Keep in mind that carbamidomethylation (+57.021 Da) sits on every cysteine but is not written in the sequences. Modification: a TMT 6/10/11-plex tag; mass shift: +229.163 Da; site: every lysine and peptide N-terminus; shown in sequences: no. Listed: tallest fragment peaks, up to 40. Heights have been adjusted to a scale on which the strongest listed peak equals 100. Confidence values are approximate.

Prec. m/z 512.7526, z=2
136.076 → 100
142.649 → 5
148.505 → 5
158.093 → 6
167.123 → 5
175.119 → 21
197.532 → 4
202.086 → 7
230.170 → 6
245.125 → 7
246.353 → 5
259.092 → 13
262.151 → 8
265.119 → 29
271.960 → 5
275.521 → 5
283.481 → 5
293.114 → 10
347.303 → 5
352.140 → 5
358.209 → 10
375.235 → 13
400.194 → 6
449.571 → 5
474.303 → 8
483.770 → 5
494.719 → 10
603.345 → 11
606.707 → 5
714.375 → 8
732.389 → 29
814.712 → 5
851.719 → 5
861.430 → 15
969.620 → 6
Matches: no confident match
Precursor neutral mass: 1023.491 Da

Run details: Species sampled: Mus musculus. Sample conditions: material: spinal cord, Triton X-100 insoluble fraction; extract: 0.5% Triton X-100 insoluble fraction. Digested with trypsin. Spectrometer: Orbitrap Fusion Lumos.